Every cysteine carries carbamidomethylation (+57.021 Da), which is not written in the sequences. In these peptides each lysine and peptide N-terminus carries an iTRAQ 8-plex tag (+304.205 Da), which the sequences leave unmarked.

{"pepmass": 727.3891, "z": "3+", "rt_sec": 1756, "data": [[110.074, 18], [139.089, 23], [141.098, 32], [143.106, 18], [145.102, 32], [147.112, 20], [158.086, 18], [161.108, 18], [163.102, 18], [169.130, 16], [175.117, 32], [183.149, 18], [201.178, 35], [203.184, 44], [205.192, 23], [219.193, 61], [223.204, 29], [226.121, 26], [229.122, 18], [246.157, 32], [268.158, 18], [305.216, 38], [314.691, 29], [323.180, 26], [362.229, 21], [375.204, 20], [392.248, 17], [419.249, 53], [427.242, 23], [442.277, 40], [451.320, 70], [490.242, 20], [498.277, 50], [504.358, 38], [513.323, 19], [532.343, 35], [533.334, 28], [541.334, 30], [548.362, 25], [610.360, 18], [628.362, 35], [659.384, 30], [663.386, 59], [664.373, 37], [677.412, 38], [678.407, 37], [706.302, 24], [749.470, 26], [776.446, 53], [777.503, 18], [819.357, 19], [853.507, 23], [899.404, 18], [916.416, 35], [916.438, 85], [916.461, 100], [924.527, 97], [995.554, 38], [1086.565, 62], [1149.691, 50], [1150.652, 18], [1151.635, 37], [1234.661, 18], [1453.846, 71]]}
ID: HVSPAGAAVGIPLSEDEAR
Probability correct: 99%
Mass error: -3.9 ppm
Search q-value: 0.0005
Organism: Felis catus
Precursor neutral mass: 2179.145 Da
Residues the ladder does not order: P4-G6, V9-G10, P12-L13, S14-D16
Identified fragments: 110.074: imm(H) | 175.117: y1 | 246.157: y2 | 314.691: b3 2+ | 375.204: y3 | 427.242: b6 2+ | 442.277: b1 | 498.277: b8 2+ | 541.334: b2 | 610.360: b3-H2O | 628.362: b3 | 706.302: y6 | 899.404: y8-NH3 | 916.438: y8 | 924.527: b7 | 995.554: b8 | 1151.635: b10

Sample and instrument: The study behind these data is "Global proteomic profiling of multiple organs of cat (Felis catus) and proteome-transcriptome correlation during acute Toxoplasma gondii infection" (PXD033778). This sample is of Felis catus origin. Recorded for this sample: time: 7 days post-infection. Protein digestion was performed with trypsin. The data come from TripleTOF 5600.